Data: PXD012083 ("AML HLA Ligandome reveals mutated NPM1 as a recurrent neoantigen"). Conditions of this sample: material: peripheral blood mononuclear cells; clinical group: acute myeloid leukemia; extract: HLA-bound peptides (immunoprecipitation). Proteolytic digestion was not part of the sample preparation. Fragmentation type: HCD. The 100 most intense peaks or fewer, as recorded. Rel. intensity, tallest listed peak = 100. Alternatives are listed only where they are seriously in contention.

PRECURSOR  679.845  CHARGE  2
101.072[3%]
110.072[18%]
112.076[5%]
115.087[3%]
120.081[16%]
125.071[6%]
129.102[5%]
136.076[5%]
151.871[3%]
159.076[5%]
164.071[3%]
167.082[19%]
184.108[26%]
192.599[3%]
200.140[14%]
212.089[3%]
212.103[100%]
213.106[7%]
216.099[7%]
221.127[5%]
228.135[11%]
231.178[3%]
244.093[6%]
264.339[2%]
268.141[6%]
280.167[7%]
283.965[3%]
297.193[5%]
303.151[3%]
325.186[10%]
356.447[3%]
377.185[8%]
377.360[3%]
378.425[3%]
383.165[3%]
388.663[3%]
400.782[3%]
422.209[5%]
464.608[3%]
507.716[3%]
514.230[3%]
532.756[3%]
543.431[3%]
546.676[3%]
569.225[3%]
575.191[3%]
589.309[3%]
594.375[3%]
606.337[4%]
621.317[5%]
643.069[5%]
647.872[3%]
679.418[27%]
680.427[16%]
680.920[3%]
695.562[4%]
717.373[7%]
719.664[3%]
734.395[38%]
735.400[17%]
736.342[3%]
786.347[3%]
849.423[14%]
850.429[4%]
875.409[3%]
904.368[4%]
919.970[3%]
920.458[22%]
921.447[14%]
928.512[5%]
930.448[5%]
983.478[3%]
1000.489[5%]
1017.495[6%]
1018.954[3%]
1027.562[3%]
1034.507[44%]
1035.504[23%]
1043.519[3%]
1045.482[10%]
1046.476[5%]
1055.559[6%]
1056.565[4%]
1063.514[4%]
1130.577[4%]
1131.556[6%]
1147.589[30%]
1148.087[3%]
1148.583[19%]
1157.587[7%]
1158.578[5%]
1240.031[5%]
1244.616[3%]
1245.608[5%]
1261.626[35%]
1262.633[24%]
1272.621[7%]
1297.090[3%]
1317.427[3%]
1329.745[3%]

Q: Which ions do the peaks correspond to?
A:
| m/z | ion |
|---|---|
| 606.34 | y5 |
| 734.40 | y6 +Q |
| 849.42 | y7 +D |
| 920.46 | y8 +A |
| 1034.51 | y9 +N |
| 1147.59 | y10 +L |
| 1261.63 | y11 +N |
| 212.10 | b2 +PN |
| 325.19 | b3 +L |
| 589.31 | y5-NH3 |
| 717.37 | y6-NH3 |
| 1244.62 | y11-NH3 |
| 422.21 | b4-NH3 |
| 184.11 | a2 |
| 297.19 | a3 |
| 200.14 | NL-CO internal |
| 216.10 | DQ-CO internal |
| 228.14 | NL internal |
| 244.09 | DQ internal |
| 101.07 | imm. Q |
| 120.08 | imm. F |
| 213.11 | b2 13C |
| 735.40 | y6 13C |
| 850.43 | y7 13C |
| 1035.50 | y9 13C |
| 1148.58 | y10 13C |
| 1262.63 | y11 13C |

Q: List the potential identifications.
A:
1. PNLNADQRNGFI, almost certain, 99%